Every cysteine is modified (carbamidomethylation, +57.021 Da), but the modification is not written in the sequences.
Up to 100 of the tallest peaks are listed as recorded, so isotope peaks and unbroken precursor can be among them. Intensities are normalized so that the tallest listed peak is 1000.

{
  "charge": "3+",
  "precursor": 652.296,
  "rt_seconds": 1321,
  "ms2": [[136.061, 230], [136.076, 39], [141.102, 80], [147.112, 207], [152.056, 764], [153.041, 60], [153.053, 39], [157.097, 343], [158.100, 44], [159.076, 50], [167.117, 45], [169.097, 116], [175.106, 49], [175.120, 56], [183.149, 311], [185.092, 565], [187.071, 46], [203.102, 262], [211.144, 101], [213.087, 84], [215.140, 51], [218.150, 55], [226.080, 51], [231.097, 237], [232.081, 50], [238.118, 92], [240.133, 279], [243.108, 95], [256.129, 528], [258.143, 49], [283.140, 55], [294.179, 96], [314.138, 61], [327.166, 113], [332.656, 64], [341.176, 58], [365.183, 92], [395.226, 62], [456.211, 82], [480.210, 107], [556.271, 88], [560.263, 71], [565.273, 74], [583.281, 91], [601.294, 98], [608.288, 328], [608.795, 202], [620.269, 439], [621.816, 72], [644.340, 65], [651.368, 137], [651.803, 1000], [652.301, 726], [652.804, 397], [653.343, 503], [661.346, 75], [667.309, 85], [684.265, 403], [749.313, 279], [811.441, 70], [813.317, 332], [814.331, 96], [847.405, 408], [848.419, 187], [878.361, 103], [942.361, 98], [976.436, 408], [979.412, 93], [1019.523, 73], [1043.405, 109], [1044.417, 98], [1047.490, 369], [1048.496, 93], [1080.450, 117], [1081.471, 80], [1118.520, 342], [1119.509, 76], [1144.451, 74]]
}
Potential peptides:
1. EKNQTPITTEEGM[+15.9949]DM[+15.9949]AK (99%)
Modified residues: oxidation on M13 and oxidation on M15; Formula: C78H131N21O33S2; Monoisotopic mass: 1953.8660 Da; Backbone bonds with an ion: 11 of 16; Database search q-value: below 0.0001; Precursor neutral mass: 1953.866 Da
Peak assignments: 652.301 = p+++, 620.269 = y11-H2O++, 684.265 = y6, 813.317 = y7, 240.133 = b2-H2O, 749.313 = y7-CH4SO, 147.112 = y1, 1080.450 = y10-CH4SO, 327.166 = internal QTP, 1043.405 = y9, 480.210 = y4, 878.361 = y8-CH4SO, 942.361 = y8, 1044.417 = y9 iso1, 601.294 = b5, 365.183 = y3, 583.281 = b5-H2O, 1144.451 = y10, 811.441 = b7, 218.150 = y2, 258.143 = b2

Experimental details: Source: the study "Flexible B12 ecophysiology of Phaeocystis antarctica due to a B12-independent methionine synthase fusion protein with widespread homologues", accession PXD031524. Sample origin: Phaeocystis antarctica. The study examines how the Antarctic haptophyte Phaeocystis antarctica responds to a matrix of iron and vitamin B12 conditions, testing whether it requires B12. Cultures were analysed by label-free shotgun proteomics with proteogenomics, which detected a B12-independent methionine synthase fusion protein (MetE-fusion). The protease here was trypsin. The data come from Q Exactive.